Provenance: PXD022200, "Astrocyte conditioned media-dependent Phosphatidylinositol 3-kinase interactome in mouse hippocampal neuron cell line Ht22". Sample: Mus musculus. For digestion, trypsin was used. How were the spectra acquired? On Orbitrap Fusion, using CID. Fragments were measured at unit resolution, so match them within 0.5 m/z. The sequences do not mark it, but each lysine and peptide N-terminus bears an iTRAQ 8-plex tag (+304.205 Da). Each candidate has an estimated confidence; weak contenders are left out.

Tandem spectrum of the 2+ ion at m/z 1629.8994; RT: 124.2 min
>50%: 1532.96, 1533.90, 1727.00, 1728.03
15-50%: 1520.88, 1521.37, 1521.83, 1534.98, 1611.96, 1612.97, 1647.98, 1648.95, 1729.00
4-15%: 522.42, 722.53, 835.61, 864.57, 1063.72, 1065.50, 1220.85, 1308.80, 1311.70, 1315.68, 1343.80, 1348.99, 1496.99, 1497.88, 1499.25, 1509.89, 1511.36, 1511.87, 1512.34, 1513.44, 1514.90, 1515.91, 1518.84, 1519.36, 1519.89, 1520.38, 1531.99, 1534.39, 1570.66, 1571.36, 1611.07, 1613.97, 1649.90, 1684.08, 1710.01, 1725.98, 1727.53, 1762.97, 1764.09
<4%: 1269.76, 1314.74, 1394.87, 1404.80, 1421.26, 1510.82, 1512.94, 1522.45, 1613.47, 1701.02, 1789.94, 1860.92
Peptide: NGFIQSLKDDPSQSANLLAEAK (confidence 99%)
Calculated monoisotopic mass: 3257.8024 Da | Precursor mass error: -5.6 ppm | Source protein: Immunoglobulin G-binding protein A (spa, P38507) | Neutral mass: 3257.784 Da | Residues whose order the peaks leave open: N1-Q5, S6-K8, P11-S12, S14-L17, A19-E20
Peak assignments: 522.42 (y2), 722.53 (y4), 835.61 (y5), 1220.85 (y9), 1348.99 (y10), 1532.96 (y12), 1647.98 (y13), 1762.97 (y14), 864.57 (b5), 1496.99 (b8), 1611.96 (b9), 1727.00 (b10), 1404.80 (b21^2+), 1514.90 (y12-18), 1710.01 (b10-17), 1497.88 (b8 M+1), 1533.90 (y12 M+1), 1612.97 (b9 M+1), 1648.95 (y13 M+1), 1764.09 (y14 M+1)